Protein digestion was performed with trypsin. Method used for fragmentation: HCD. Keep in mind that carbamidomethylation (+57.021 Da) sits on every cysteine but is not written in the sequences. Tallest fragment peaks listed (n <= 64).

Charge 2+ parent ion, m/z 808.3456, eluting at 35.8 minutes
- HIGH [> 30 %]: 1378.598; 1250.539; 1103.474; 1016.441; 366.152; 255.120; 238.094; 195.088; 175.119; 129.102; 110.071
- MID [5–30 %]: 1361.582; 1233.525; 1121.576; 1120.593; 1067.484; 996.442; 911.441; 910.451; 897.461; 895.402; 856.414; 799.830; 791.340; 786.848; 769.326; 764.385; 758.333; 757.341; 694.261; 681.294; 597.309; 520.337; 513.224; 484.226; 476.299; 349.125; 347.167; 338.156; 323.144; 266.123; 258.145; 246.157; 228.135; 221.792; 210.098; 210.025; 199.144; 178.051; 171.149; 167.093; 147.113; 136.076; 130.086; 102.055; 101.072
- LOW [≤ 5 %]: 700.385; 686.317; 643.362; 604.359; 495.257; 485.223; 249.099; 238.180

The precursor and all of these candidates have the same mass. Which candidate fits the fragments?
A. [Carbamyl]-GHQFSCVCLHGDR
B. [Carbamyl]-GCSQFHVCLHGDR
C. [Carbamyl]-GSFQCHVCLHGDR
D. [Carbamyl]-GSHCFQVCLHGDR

The answer is A.

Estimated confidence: near certain, 99%
Peak identities:
* 101.072 = imm(Q)
* 110.071 = imm(H)
* 167.093 = internal HG-CO
* 175.119 = y(1)+
* 195.088 = internal HG
* 210.098 = a(2)+
* 238.094 = b(2)+
* 266.123 = internal HQ
* 338.156 = a(3)+
* 347.167 = y(3)+
* 349.125 = b(3)-NH3+
* 366.152 = b(3)+
* 484.226 = y(4)+
* 485.223 = a(4)+
* 513.224 = b(4)+
* 597.309 = y(5)+
* 681.294 = y(11)-NH3++
* 757.341 = y(6)+
* 758.333 = y(12)++
* 799.830 = precursor-NH3++
* 856.414 = y(7)+
* 1016.441 = y(8)+
* 1103.474 = y(9)+
* 1233.525 = y(10)-NH3+
* 1250.539 = y(10)+
* 1361.582 = y(11)-NH3+
* 1378.598 = y(11)+